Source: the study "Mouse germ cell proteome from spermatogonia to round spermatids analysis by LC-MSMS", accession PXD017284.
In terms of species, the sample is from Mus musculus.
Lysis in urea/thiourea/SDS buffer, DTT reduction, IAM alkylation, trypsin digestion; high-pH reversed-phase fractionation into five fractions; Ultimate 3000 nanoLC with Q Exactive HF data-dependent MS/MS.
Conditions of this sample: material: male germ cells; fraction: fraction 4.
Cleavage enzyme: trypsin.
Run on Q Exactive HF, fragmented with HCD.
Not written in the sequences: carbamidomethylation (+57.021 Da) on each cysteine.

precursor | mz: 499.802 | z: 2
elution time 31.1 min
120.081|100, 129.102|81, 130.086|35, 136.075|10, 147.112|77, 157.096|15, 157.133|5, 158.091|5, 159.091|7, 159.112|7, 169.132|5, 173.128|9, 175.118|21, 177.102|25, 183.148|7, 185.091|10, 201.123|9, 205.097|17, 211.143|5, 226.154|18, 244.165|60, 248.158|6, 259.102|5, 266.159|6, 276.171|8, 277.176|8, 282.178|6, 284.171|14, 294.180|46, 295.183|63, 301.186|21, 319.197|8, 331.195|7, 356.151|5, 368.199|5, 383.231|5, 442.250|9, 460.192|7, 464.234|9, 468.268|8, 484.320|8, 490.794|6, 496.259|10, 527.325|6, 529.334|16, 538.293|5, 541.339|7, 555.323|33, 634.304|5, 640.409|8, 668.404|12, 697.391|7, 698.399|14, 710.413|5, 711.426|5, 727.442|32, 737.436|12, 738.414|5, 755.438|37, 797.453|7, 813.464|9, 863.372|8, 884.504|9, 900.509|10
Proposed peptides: {"RVGLELSPK": "99%"}
PTMs: none | Chemical formula: C44H79N13O13 | Explained intensity: 46% | Protein's organism: Mus musculus | Observed mass: 997.589 Da | Order not fixed by the main ion series: R1-E5
Marked peaks: 129.102 is y1-H2O, 130.086 is y1-NH3, 147.112 is y1, 226.154 is y2-H2O, 244.165 is y2, 295.183 is b3-H2O, 331.195 is y3, 490.794 is precursor-H2O^2+, 527.325 is a5, 538.293 is b5-NH3, 555.323 is b5, 640.409 is a6, 668.404 is b6, 727.442 is a7, 738.414 is b7-NH3, 755.438 is b7